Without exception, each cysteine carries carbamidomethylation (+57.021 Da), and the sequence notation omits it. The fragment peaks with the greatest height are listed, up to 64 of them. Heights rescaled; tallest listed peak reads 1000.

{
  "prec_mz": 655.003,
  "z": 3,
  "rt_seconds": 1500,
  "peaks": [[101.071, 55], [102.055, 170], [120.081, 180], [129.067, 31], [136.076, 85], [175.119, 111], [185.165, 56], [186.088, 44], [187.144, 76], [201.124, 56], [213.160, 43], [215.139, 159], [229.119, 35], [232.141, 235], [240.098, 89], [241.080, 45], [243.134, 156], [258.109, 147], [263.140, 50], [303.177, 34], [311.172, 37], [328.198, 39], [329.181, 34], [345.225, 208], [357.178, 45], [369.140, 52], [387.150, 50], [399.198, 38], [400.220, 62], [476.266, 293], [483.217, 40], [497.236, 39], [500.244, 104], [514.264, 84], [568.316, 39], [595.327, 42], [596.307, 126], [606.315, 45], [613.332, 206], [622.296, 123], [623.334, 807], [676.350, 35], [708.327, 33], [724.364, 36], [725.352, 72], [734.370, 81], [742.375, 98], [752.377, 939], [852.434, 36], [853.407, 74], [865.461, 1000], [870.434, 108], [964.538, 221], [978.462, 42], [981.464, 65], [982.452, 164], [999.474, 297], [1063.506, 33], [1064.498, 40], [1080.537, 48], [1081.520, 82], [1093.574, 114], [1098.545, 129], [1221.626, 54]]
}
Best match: LTNANVEQEVIEFMLGR
How sure: 0.99
Other candidates: n/a
Molecular formula: C85H139N23O28S
Calculated mass: 1961.9881 Da
Bonds covered: 15 of 16
Taxon: Vibrio cholerae
Order not fixed by the main ion series: L1-T2
Peak annotations: y7 = 865.461, y6 = 752.377, y5 = 623.334, b9 = 999.474, y4 = 476.266, y2 = 232.141, y8 = 964.538, y3 = 345.225, b6 = 613.332, F immonium = 120.081, E immonium = 102.055, b9-NH3 = 982.452, b2 = 215.139, internal IE = 243.134, internal EQ = 258.109, b10 = 1098.545, b6-NH3 = 596.307, y9 = 1093.574, y1 = 175.119, b8 = 870.434, b7 = 742.375, internal EQ-H2O = 240.098, b5 = 514.264, b10-NH3 = 1081.520, y6-H2O = 734.370, a2 = 187.144, b8-NH3 = 853.407, b7-NH3 = 725.352, b9-H2O = 981.464, b4 = 400.220, internal VI-CO = 185.165, internal VE-CO = 201.124, Q immonium = 101.071, y10 = 1221.626, internal EQE-H2O = 369.140, internal EQE = 387.150, b10-H2O = 1080.537, internal VEQ = 357.178, internal NA = 186.088, internal VI = 213.160, y3-NH3 = 328.198, b5-NH3 = 497.236, internal NANV = 399.198, b3-H2O = 311.172, b7-H2O = 724.364, internal VE = 229.119, b3 = 329.181

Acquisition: Taxon: Vibrio cholerae O1 biovar El Tor str. N16961. Recorded for this sample: strain: N16961; material: membrane fraction; fraction: gel band 10. Proteolysis: trypsin. Data were collected on Orbitrap Fusion Lumos.